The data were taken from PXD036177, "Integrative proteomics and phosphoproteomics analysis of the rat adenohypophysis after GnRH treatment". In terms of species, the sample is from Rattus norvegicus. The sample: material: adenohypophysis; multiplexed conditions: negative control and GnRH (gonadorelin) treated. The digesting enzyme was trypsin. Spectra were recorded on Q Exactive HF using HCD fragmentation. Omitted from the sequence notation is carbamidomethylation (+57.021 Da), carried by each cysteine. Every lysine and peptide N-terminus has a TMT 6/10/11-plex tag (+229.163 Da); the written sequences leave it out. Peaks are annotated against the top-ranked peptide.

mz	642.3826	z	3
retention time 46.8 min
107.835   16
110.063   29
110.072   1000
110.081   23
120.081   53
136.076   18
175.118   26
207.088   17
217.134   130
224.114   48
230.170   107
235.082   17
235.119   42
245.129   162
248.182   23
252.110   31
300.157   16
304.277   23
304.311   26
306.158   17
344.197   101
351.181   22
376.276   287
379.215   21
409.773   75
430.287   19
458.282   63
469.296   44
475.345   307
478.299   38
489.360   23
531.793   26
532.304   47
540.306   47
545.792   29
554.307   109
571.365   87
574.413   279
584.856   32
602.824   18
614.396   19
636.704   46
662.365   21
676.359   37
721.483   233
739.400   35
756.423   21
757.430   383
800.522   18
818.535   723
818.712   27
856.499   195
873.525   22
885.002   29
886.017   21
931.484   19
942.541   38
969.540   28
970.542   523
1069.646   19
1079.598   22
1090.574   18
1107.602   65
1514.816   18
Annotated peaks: [(376.276, "y1"), (475.345, "y2"), (574.413, "y3"), (721.483, "y4"), (818.535, "y5"), (409.773, "y5 2+"), (478.299, "y6 2+"), (1069.646, "y7"), (584.856, "y8 2+"), (458.282, "b2"), (571.365, "b3"), (757.430, "b5"), (856.499, "b6"), (970.542, "b7"), (1107.602, "b8"), (554.307, "b8 2+"), (676.359, "b10 2+"), (1090.574, "b8-NH3"), (545.792, "b8-NH3 2+"), (430.287, "a2"), (942.541, "a7"), (636.704, "parent-NH3 3+"), (217.134, "int PF-CO"), (224.114, "int NH-CO"), (235.119, "int HP"), (245.129, "int PF"), (252.110, "int NH"), (300.157, "int LAD"), (344.197, "int PFV"), (351.181, "int VNH"), (110.072, "Imm-H"), (120.081, "Imm-F"), (230.170, "whole tag")]
Likeliest peptide: DILADVNHPFVVK
How sure: 99%
Formula: C84[13C]8H147N19[15N]2O23
Monoisotopic mass: 1924.1188 Da
Precursor error: +3.7 ppm
Cleavages seen: 10 of 12
Protein match: Ribosomal protein S6 kinase alpha-1 (Rps6ka1, Q63531)
Position in protein: 114-126
Species: Rattus norvegicus